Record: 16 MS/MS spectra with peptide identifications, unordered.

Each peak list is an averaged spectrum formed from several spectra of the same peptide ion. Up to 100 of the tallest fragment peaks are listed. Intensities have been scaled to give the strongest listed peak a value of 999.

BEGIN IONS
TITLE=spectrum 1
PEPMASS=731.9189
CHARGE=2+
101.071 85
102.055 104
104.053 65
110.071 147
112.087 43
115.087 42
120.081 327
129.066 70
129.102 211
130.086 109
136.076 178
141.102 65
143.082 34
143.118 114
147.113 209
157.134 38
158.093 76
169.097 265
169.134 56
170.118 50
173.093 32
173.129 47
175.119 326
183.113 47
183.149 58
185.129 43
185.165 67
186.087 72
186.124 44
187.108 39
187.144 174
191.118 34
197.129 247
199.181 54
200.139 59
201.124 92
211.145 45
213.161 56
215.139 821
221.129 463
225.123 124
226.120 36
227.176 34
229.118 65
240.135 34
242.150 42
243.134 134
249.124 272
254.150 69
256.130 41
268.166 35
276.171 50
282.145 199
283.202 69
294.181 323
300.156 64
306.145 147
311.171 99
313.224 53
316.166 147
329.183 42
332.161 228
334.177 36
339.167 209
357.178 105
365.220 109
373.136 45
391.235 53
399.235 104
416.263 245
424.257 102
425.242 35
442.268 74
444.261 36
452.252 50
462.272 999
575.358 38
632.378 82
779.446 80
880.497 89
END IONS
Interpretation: EIGGLLTFGIPAFK (99%)
Matched intensity: 62% | Cleavages seen: 11 of 13 | Source protein: Glutamate synthase [NADPH] small chain (gltD, P09832) | Position in protein: 180-193 | Protein's organism: Escherichia coli
Ions assigned: a1 (102.055), imm(F) (120.081), y1-H2O (129.102), y1-NH3 (130.086), internal-PA-CO (141.102), y1 (147.113), internal-PA (169.097), internal-IP-CO (183.149), internal-LL-CO (199.181), internal-IP (211.145), a2 (215.139), internal-TF-CO (221.129), b2-H2O (225.123), internal-LL (227.176), b2 (243.134), internal-TF (249.124), internal-GIP (268.166), y2-H2O (276.171), b3-H2O (282.145), y2 (294.181), b3 (300.156), internal-TFG (306.145), internal-PAF (316.166), a4 (329.183), b4-H2O (339.167), b4 (357.178), y3 (365.220), y4-H2O (444.261), b5-H2O (452.252), y4 (462.272), y5 (575.358), y6 (632.378), y7 (779.446), y8 (880.497)

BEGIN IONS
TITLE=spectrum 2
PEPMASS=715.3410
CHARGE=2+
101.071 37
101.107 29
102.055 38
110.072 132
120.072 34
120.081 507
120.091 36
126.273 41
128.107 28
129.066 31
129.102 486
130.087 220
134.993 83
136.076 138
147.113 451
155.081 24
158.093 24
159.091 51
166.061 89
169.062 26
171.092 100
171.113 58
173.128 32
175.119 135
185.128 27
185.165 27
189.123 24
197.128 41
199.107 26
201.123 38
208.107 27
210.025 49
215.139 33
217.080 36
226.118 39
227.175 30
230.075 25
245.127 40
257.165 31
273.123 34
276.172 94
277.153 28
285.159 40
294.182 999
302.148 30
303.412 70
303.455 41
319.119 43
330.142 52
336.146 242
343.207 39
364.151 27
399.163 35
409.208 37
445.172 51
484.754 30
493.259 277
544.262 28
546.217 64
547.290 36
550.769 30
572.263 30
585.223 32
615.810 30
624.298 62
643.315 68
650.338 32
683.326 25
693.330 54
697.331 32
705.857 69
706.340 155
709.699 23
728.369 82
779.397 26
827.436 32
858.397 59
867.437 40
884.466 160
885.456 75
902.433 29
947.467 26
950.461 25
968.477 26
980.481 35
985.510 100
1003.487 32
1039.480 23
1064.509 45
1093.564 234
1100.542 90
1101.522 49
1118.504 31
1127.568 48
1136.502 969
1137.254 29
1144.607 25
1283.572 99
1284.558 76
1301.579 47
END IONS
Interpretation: E(pyro)AFDTGVRYDFK (99%)
Matched intensity: 67% | Cleavages seen: 10 of 11 | Source protein: Tryptophanase (tnaA, P0A853) | Position in protein: 157-168 | Protein's organism: Escherichia coli
Ions assigned: imm(K) (101.107), imm(F) (120.081), y1-H2O (129.102), y1-NH3 (130.087), imm(Y) (136.076), y1 (147.113), a2 (155.081), internal-DT (217.080), y2-H2O (276.172), y2-NH3 (277.153), y2 (294.182), a3 (302.148), b3 (330.142), internal-FDT (364.151), y3 (409.208), b4 (445.172), y8-NH3²⁺ (484.754), y8²⁺ (493.259), b5 (546.217), y9²⁺ (550.769), y4 (572.263), b6-H2O (585.223), y10-NH3²⁺ (615.810), y10²⁺ (624.298), prec-H2O²⁺ (706.340), y5 (728.369), y6 (827.436), b8 (858.397), y7-NH3 (867.437), y7 (884.466), y7 iso1 (885.456), y8-NH3 (968.477), y8 (985.510), b9-H2O (1003.487), y9 (1100.542), b10-H2O (1118.504), b10 (1136.502), b11 (1283.572), b11 iso1 (1284.558), y11-NH3 (1301.579)

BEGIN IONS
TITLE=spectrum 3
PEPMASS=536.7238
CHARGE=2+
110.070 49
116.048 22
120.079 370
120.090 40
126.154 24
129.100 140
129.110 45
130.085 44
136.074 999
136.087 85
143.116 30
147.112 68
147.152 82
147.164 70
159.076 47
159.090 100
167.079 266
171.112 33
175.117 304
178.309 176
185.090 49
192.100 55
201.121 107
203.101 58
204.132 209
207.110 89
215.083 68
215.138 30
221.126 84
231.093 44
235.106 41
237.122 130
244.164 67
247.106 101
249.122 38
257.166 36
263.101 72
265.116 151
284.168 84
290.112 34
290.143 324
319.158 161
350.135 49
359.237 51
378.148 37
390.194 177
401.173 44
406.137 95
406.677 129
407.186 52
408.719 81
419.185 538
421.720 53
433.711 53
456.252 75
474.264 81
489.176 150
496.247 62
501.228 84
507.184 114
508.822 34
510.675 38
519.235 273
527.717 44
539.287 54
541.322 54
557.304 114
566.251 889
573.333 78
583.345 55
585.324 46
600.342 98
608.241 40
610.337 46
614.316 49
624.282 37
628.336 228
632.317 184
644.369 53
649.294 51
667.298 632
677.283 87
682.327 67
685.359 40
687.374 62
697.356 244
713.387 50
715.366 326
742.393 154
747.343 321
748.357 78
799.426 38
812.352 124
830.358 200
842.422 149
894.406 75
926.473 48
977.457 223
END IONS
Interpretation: E(pyro)MYTFEDR (99%)
Matched intensity: 46% | Cleavages seen: 6 of 7 | Source protein: Histidine--tRNA ligase (hisS, P60906) | Position in protein: 66-73 | Protein's organism: Escherichia coli
Ions assigned: imm(F) (120.079), imm(R) (129.110), imm(Y) (136.074), y1 (175.117), a2 (215.083), internal-TF-CO (221.126), internal-YT-CO (237.122), internal-YT-H2O (247.106), internal-TF (249.122), internal-YT (265.116), y2 (290.143), a3 (378.148), y3-H2O (401.173), b3 (406.137), y6-H2O²⁺ (406.677), y6-H2O²⁺ iso1 (407.186), y3 (419.185), b4-H2O (489.176), b4 (507.184), prec-H2O²⁺ (527.717), y4 (566.251), y5 (667.298), y6-H2O (812.352), y6 (830.358)

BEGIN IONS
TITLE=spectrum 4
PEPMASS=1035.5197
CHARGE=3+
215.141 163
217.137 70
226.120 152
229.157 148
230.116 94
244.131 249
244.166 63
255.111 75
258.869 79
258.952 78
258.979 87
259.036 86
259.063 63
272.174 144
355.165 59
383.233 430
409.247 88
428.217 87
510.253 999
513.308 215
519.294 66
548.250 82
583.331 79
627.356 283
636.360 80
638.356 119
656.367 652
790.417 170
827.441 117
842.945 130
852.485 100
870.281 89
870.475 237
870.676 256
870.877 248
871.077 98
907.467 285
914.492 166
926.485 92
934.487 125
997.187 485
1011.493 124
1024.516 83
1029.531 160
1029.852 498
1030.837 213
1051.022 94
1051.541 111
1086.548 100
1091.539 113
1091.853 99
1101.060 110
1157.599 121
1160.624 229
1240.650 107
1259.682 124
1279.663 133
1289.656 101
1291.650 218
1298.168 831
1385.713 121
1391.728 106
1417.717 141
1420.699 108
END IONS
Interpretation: DRFEMLLVTADEAWHISRPLVDFGMR (90%)
Matched intensity: 39% | Cleavages seen: 8 of 25 | Source protein: Pyridoxal kinase PdxY (pdxY, P77150) | Position in protein: 192-217 | Protein's organism: Escherichia coli
Ions assigned: b2-NH3 (255.111), y4 (510.253), b4 (548.250), y14²⁺ (842.945), y15²⁺ (907.467), y8 (934.487), y25³⁺ (997.187), prec-H2O³⁺ (1029.531), prec-NH3³⁺ (1029.852), y18²⁺ (1051.022), y18²⁺ iso1 (1051.541), b21²⁺ (1240.650), b22-NH3²⁺ (1289.656), b11 (1291.650), b22²⁺ (1298.168), b12 (1420.699)

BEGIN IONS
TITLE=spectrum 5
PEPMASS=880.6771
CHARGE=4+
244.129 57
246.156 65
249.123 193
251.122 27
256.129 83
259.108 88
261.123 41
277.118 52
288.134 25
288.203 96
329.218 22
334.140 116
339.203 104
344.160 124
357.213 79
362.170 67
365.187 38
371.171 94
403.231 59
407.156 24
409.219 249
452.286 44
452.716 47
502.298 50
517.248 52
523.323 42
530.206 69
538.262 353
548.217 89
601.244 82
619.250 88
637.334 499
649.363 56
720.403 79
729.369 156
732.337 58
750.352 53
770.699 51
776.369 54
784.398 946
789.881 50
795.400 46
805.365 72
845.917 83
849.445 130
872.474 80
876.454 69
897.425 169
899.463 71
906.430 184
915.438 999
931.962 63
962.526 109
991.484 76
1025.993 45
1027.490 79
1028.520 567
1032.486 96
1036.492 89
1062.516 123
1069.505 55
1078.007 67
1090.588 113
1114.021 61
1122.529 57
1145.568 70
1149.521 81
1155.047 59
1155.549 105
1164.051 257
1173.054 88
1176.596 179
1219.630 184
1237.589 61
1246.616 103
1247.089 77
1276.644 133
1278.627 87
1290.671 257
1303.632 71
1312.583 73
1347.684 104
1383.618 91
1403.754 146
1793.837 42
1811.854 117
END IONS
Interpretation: EFGMTAIAN(deam)GIAHHGGFVPYTATFLMFVEYAR (99%)
Matched intensity: 60% | Cleavages seen: 15 of 31 | Source protein: Transketolase 2 (tktB, P33570) | Position in protein: 410-441 | Protein's organism: Escherichia coli
Ions assigned: y2 (246.156), a2 (249.123), b2-H2O (259.108), y4-NH3²⁺ (261.123), b2 (277.118), b3 (334.140), internal-PYT-H2O (344.160), internal-TAIA (357.213), internal-PYT (362.170), y3 (409.219), y4 (538.262), b5-H2O (548.217), b6-H2O (619.250), y5 (637.334), b7-H2O (732.337), b7 (750.352), y6 (784.398), y14-H2O²⁺ (845.917), y7-H2O (897.425), b18²⁺ (906.430), y7 (915.438), b20-H2O²⁺ (1027.490), y8 (1028.520), b20²⁺ (1036.492), b21-H2O²⁺ (1078.007), b22-NH3²⁺ (1114.021), b22²⁺ (1122.529), b23-H2O²⁺ (1164.051), b23²⁺ (1173.054), b24-H2O²⁺ (1237.589), y10 (1276.644), y11 (1347.684), b18-H2O (1793.837), b18 (1811.854)

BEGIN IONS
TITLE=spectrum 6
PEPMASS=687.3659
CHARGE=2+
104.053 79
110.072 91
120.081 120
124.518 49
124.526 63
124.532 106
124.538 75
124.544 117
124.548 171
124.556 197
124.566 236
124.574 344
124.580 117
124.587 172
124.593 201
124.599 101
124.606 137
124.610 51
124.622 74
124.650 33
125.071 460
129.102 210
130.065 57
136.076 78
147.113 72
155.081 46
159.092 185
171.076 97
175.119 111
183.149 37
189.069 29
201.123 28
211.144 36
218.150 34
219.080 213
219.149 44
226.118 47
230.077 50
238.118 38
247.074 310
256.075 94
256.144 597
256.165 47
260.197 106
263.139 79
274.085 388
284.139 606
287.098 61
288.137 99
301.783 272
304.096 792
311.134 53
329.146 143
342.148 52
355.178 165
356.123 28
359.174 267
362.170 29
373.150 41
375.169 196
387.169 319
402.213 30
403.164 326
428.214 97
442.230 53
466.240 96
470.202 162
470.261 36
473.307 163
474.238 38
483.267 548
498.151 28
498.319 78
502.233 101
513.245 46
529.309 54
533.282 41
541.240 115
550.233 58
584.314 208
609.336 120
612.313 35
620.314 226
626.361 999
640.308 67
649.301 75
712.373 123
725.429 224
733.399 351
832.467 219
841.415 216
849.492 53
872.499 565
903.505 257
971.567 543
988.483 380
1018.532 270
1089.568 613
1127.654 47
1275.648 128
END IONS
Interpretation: DMGVVFVPPISGR (99%)
Matched intensity: 30% | Cleavages seen: 8 of 12 | Source protein: Xanthine-guanine phosphoribosyltransferase (gpt, P0A9M5) | Position in protein: 140-152 | Protein's organism: Escherichia coli
Ions assigned: imm(M) (104.053), imm(F) (120.081), y1 (175.119), a2 (219.080), b2 (247.074), internal-GVV (256.165), internal-MGV (288.137), b3 (304.096), a4 (375.169), b4 (403.164), a5 (474.238), b5 (502.233), y5 (529.309), y6-NH3 (609.336), y6 (626.361), b6 (649.301), y7 (725.429), y8 (872.499), y9 (971.567), y11 (1127.654)

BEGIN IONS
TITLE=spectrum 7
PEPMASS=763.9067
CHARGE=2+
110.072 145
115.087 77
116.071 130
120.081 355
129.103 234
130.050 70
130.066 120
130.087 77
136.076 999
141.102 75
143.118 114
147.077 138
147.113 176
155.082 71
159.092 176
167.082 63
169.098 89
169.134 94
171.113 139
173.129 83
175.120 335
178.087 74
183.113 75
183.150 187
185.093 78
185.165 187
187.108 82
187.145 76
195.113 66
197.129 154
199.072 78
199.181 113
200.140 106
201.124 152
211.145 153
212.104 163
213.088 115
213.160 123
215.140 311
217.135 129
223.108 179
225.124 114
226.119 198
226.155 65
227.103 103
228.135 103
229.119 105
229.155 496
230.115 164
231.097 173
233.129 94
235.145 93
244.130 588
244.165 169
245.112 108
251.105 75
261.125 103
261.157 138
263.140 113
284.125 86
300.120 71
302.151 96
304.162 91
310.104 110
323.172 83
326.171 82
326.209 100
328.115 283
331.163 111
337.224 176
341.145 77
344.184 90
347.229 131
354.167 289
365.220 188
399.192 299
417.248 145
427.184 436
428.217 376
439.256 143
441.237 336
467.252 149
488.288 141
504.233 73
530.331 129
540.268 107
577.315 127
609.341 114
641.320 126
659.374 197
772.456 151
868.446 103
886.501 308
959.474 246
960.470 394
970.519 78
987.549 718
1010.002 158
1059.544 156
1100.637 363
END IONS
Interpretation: E(pyro)SEVLTNLEILER (99%)
Matched intensity: 24% | Cleavages seen: 11 of 12 | Source protein: Uncharacterized oxidoreductase YhhX (yhhX, P46853) | Position in protein: 319-331 | Protein's organism: Escherichia coli
Ions assigned: y1 (175.120), b2 (199.072), a3 (300.120), y2 (304.162), b3-H2O (310.104), b3 (328.115), a4 (399.192), y3 (417.248), b4 (427.184), y4 (530.331), b5 (540.268), b6 (641.320), y5 (659.374), y6 (772.456), b8 (868.446), y7 (886.501), y8-NH3 (970.519), y8 (987.549), y9 (1100.637)

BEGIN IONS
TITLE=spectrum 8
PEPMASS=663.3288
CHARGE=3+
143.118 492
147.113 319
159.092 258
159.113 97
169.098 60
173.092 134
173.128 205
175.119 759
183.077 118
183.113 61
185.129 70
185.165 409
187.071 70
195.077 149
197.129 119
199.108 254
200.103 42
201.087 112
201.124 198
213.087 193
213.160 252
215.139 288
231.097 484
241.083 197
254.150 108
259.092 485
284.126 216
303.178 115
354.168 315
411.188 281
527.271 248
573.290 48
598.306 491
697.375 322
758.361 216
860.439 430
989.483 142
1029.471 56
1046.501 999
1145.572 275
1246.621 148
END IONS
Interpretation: EELGIEATVGEYVASHQR (99%)
Matched intensity: 65% | Cleavages seen: 11 of 17 | Source protein: CTP pyrophosphohydrolase (nudG, P77788) | Position in protein: 55-72 | Protein's organism: Escherichia coli
Ions assigned: internal-AT (173.092), internal-TV-CO (173.128), y1 (175.119), internal-EA-H2O (183.077), internal-TV-H2O (183.113), internal-GE (187.071), internal-EA (201.087), internal-TV (201.124), a2 (231.097), b2-H2O (241.083), b2 (259.092), y2 (303.178), b3-H2O (354.168), b4-H2O (411.188), y4 (527.271), y10²⁺ (573.290), y5 (598.306), y6 (697.375), y7 (860.439), y8 (989.483), y9-NH3 (1029.471), y9 (1046.501), y10 (1145.572), y11 (1246.621)

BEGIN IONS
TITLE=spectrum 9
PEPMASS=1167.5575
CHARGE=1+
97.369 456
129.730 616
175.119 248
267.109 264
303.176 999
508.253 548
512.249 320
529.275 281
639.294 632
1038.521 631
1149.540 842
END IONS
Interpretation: EHLQMPEQR (99%)
Matched intensity: 82% | Cleavages seen: 6 of 8 | Source protein: Succinate dehydrogenase iron-sulfur subunit (sdhB, P07014) | Position in protein: 132-140 | Protein's organism: Escherichia coli
Ions assigned: y1 (175.119), b2 (267.109), y2 (303.176), b4 (508.253), y4-NH3 (512.249), y4 (529.275), b5 (639.294), y8 (1038.521), prec-H2O (1149.540)

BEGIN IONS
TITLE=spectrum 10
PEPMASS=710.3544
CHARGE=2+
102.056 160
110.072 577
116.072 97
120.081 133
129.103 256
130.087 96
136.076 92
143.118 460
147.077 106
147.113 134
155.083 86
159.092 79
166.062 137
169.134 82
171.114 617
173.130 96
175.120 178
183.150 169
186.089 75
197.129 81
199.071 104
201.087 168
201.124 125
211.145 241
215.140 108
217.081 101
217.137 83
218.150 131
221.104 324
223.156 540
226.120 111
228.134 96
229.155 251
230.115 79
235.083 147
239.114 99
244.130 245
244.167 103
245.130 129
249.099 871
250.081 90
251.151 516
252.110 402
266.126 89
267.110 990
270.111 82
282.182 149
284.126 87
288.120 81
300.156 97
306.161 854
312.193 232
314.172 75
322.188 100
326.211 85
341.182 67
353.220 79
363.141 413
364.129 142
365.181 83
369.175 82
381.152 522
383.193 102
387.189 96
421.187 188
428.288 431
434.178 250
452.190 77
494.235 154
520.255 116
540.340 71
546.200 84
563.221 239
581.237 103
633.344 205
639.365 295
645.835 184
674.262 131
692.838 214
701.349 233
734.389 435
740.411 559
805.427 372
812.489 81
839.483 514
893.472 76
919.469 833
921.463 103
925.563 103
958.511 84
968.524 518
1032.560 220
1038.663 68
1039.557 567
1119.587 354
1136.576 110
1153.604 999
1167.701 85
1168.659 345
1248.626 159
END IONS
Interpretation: EHNAEVTGFIRF (99%)
Matched intensity: 39% | Cleavages seen: 8 of 11 | Source protein: Elongation factor Ts (tsf, P0A6P1) | Position in protein: 248-259 | Protein's organism: Escherichia coli
Ions assigned: a1 (102.056), imm(H) (110.072), imm(F) (120.081), a2 (239.114), b2-H2O (249.099), b2 (267.110), internal-AEV (300.156), y2 (322.188), b3-H2O (363.141), b3-NH3 (364.129), b3 (381.152), internal-EVTG (387.189), b4-H2O (434.178), b4 (452.190), b5-H2O (563.221), b5 (581.237), y5 (639.365), y11²⁺ (645.835), prec-H2O²⁺ (701.349), y6 (740.411), y7 (839.483), y8 (968.524), y9 (1039.557), y10-NH3 (1136.576), y10 (1153.604)

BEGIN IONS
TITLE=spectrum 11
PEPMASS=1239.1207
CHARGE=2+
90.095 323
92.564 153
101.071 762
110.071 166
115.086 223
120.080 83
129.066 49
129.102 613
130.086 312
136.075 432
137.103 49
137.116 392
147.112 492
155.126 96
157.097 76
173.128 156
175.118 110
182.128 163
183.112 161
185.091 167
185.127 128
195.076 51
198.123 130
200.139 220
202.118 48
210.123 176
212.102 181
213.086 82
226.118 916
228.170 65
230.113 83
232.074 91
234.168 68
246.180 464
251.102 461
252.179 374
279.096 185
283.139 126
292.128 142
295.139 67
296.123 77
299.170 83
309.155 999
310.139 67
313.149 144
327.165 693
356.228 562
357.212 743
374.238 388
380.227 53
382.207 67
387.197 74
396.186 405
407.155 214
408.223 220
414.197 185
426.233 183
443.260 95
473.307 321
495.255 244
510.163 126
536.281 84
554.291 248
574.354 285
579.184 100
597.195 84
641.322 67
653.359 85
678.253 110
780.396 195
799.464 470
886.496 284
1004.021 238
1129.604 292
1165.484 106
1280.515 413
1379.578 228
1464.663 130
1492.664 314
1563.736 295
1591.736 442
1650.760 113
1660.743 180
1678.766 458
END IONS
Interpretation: DYQCSVTPRDDVIVSPQTVQVK (99%)
Matched intensity: 63% | Cleavages seen: 15 of 21 | Source protein: Uncharacterized protein YggN (yggN, P0ADS9) | Position in protein: 21-42 | Protein's organism: Escherichia coli
Ions assigned: imm(Q) (101.071), y1-H2O (129.102), y1-NH3 (130.086), imm(Y) (136.075), y1 (147.112), y2-H2O (228.170), y2 (246.180), a2 (251.102), b2 (279.096), internal-SPQ-H2O (295.139), internal-PQT-H2O (309.155), internal-SPQ (313.149), internal-PQT (327.165), y3-H2O (356.228), y3-NH3 (357.212), y3 (374.238), b3 (407.155), internal-SPQT (414.197), internal-PQTV (426.233), y4 (473.307), b4 (510.163), internal-PQTVQ (554.291), y5 (574.354), b5-H2O (579.184), b5 (597.195), internal-PQTVQV (653.359), b6-H2O (678.253), y7 (799.464), y8 (886.496), b10 (1165.484), b11 (1280.515), b12 (1379.578), a13 (1464.663), b13 (1492.664), a14 (1563.736), b14 (1591.736), a15 (1650.760), b15-H2O (1660.743), b15 (1678.766)

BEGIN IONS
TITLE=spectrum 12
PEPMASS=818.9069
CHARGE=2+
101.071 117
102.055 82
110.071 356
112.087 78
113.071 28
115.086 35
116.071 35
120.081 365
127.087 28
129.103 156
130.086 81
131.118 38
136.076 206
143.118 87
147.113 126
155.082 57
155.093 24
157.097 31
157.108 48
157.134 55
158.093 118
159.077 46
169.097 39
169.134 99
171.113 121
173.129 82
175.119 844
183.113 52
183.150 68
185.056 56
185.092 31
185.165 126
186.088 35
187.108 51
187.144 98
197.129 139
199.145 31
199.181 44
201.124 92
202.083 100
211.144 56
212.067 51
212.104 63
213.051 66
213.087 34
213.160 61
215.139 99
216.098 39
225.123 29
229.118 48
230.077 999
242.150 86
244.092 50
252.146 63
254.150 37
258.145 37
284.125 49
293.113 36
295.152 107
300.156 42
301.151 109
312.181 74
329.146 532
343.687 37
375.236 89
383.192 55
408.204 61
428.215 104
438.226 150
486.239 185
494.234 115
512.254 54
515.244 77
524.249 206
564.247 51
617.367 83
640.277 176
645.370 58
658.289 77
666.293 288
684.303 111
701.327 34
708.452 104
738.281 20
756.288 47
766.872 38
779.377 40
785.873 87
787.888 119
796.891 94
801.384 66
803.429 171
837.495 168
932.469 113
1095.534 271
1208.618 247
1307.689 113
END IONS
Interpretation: DN(deam)VVIYEGELESLR (99%)
Matched intensity: 24% | Cleavages seen: 8 of 13 | Source protein: Translation initiation factor IF-2 (infB, P0A705) | Position in protein: 833-846 | Protein's organism: Escherichia coli
Ions assigned: imm(E) (102.055), imm(R-NH3) (112.087), imm(Y) (136.076), y1-H2O (157.108), y1-NH3 (158.093), y1 (175.119), b2-H2O (213.051), internal-GEL (300.156), y3 (375.236), y5 (617.367), y7 (803.429), y8 (932.469), y9 (1095.534), y10 (1208.618), y11 (1307.689)

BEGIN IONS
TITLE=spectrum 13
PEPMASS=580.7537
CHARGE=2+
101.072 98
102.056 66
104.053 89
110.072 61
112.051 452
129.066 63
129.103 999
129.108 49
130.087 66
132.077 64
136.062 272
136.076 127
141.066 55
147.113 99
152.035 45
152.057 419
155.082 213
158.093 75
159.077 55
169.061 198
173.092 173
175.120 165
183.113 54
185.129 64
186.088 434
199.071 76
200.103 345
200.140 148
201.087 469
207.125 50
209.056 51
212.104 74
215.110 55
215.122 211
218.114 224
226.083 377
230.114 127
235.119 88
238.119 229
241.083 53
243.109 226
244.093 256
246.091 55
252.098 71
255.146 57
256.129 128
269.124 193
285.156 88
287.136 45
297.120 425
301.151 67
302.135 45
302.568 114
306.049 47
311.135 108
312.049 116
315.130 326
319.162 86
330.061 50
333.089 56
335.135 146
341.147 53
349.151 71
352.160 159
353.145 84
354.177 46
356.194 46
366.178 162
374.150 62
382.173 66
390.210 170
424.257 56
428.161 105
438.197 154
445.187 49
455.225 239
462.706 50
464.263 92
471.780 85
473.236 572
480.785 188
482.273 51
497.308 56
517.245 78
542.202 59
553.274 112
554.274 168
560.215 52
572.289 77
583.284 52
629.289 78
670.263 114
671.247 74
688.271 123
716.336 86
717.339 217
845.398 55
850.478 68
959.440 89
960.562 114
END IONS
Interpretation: ENAMNQPGTQA (99%)
Matched intensity: 34% | Cleavages seen: 6 of 10
Ions assigned: imm(Q) (101.072), a1 (102.056), imm(M) (104.053), y2-H2O (200.103), y2-NH3 (201.087), y2 (218.114), b2-H2O (226.083), internal-PGT-H2O (238.119), b2 (244.093), internal-PGT (256.129), a3 (287.136), b3-H2O (297.120), y3-H2O (301.151), y3-NH3 (302.135), b3 (315.130), y3 (319.162), internal-MNQ (374.150), b4-H2O (428.161), internal-AMNQ (445.187), y5-H2O (455.225), y5 (473.236), b5-H2O (542.202), b5 (560.215), y6-H2O (583.284), b6-H2O (670.263), b6-NH3 (671.247), b6 (688.271)

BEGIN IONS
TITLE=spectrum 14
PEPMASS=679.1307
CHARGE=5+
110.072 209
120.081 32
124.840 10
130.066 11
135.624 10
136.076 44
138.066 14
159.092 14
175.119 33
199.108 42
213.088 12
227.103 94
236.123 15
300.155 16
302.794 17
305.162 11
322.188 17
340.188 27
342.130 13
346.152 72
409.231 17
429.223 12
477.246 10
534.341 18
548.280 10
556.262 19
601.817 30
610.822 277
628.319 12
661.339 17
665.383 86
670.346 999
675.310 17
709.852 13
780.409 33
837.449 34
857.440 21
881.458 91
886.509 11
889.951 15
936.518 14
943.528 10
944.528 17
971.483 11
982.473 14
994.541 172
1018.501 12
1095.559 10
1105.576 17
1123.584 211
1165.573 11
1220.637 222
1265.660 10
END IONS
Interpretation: ERPPTTWNLVAPDEYGFYANVNPHVDHPR (90%)
Matched intensity: 15% | Cleavages seen: 9 of 28
Ions assigned: imm(H) (110.072), imm(F) (120.081), imm(Y) (136.076), imm(W) (159.092), y1 (175.119), y3 (409.231), y7²⁺ (429.223), b9²⁺ (548.280), y11²⁺ (628.319), y12²⁺ (709.852), y7 (857.440), y8 (971.483), b8 (982.473), b9 (1095.559), b11 (1265.660)

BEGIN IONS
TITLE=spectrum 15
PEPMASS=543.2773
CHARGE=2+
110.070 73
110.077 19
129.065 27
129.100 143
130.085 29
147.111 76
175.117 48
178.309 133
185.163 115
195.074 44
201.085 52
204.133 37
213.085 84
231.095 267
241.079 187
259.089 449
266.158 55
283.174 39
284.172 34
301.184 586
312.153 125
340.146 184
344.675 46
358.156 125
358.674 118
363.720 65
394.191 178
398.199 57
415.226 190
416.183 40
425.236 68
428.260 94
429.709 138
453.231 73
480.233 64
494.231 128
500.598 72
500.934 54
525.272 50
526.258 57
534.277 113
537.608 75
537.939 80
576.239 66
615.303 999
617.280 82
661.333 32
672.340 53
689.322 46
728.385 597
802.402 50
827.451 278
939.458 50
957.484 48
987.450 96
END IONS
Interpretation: EEVIAENPGK (99%)
Matched intensity: 62% | Cleavages seen: 7 of 9 | Source protein: 6-phosphogluconate dehydrogenase, decarboxylating (gnd, P00350) | Position in protein: 40-49 | Protein's organism: Escherichia coli
Ions assigned: y1-H2O (129.100), y1-NH3 (130.085), y1 (147.111), internal-AE (201.085), y2 (204.133), a2 (231.095), b2-H2O (241.079), b2 (259.089), y3-H2O (283.174), y3 (301.184), b3-H2O (340.146), b3 (358.156), y4-NH3 (398.199), y4 (415.226), b4-H2O (453.231), y5-H2O (526.258), y6 (615.303), y7 (728.385), y8 (827.451)

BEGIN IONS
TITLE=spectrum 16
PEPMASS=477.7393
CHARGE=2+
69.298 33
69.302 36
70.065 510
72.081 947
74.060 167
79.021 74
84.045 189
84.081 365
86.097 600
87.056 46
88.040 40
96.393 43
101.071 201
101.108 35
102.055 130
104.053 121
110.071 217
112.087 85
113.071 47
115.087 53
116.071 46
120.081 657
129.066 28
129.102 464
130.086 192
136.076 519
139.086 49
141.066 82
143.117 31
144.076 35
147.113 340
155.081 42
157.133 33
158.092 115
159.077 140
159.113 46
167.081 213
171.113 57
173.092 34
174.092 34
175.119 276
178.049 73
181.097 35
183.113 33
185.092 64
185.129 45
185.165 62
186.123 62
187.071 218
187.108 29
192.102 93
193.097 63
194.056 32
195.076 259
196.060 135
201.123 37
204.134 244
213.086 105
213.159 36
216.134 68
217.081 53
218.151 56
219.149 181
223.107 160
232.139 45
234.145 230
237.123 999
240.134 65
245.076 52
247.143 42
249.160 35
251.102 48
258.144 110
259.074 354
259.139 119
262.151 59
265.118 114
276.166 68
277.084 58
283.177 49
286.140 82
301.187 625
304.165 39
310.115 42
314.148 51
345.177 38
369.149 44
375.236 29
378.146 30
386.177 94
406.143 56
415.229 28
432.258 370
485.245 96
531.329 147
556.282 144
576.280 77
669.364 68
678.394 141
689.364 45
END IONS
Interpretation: EM(ox)FVGVTR (99%)
Matched intensity: 31% | Cleavages seen: 6 of 7
Ions assigned: imm(V) (72.081), imm(T) (74.060), imm(E-H2O) (84.045), a1 (102.055), imm(M) (104.053), imm(R-NH3) (112.087), imm(F) (120.081), y1-NH3 (158.092), y1 (175.119), b2-CH4SO (213.086), internal-GVT-H2O (240.134), internal-GVT (258.144), b2-H2O (259.074), y2-NH3 (259.139), y2 (276.166), b2 (277.084), internal-FVG (304.165), y3 (375.236), b3-H2O (406.143), y4-NH3 (415.229), y4 (432.258), y5 (531.329), y6 (678.394)

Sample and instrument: Sampled organism(s): Escherichia coli. MS/MS fragmentation: HCD.